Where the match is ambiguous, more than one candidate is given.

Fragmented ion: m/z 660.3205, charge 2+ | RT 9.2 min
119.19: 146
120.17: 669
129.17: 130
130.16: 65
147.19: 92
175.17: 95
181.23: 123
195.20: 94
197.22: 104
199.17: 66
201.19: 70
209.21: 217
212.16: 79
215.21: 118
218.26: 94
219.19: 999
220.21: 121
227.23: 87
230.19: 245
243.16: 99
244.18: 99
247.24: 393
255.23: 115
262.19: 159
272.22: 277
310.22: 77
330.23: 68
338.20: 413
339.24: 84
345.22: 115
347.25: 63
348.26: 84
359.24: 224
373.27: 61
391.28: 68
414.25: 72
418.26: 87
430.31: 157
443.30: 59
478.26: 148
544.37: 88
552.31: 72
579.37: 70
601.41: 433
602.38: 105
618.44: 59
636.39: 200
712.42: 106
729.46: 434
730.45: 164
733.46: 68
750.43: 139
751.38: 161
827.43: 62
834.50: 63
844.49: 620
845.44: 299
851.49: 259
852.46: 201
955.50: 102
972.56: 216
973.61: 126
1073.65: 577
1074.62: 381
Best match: FVTQDQGNASPR [near certain, 99%]
Formula: C55H86N18O20 | Share of listed intensity explained: 53% | Cleavages seen: 10 of 11 | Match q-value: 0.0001 | Protein's organism: Apis mellifera
Interpreted peaks:
175.17  y1 +R
272.22  y2 +P
359.24  y3 +S
430.31  y4 +A
544.37  y5 +N
601.41  y6 +G
729.46  y7 +Q
844.49  y8 +D
972.56  y9 +Q
1073.65  y10 +T
247.24  b2 +FV
348.26  b3 +T
255.23  y2-17
712.42  y7-17
827.43  y8-17
955.50  y9-17
330.23  b3-18
219.19  a2
602.38  y6 iso1
730.45  y7 iso1
845.44  y8 iso1
973.61  y9 iso1
1074.62  y10 iso1

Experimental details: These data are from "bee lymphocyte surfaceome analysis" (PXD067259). The sample derives from Apis mellifera. Sample details: material: hemocytes; extract: cell-surface tryptic shaving peptides. The proteins had been digested by trypsin. Instrument = Orbitrap Exploris 240; fragmentation = HCD. MS2 resolution: low (0.5 m/z tolerance).